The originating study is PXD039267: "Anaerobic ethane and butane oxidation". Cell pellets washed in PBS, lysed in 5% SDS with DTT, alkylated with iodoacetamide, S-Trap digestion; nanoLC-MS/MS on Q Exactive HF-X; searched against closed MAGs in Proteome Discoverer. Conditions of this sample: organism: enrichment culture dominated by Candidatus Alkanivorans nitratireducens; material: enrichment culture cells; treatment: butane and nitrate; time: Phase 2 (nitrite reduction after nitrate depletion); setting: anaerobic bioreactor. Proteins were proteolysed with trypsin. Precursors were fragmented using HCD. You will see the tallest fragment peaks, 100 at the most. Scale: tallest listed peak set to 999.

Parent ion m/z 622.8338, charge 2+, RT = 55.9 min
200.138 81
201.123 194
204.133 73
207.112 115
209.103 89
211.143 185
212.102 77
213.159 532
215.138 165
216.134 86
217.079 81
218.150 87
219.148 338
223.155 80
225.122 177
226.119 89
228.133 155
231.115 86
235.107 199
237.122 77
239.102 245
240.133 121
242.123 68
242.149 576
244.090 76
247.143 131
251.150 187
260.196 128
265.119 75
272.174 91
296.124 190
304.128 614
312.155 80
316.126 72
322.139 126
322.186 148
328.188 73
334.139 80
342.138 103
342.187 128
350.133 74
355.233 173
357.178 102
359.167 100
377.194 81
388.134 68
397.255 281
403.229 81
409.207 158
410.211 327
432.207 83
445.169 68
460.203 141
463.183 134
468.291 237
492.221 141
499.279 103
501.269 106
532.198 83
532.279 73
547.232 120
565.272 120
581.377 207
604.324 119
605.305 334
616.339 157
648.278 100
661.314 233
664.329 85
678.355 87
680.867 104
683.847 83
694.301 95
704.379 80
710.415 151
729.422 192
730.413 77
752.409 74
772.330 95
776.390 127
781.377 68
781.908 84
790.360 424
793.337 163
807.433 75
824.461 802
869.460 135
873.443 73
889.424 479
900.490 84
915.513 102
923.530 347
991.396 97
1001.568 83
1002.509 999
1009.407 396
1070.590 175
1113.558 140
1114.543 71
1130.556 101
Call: SSFVNEIAHLK
P(correct): 99%
Molecular formula: C56H89N15O17; Calculated monoisotopic mass: 1243.6561 Da; Precursor error: -2.4 ppm; Matched intensity: 19%; Bond coverage: 8 of 10; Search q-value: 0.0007; Precursor neutral mass: 1243.653 Da; Residues whose order the peaks leave open: L10-K11
Identified fragments:
* 260.196 = y2
* 304.128 = b3-H2O
* 322.139 = b3
* 397.255 = y3
* 468.291 = y4
* 581.377 = y5
* 710.415 = y6
* 807.433 = y7-NH3
* 824.461 = y7
* 923.530 = y8
* 1070.590 = y9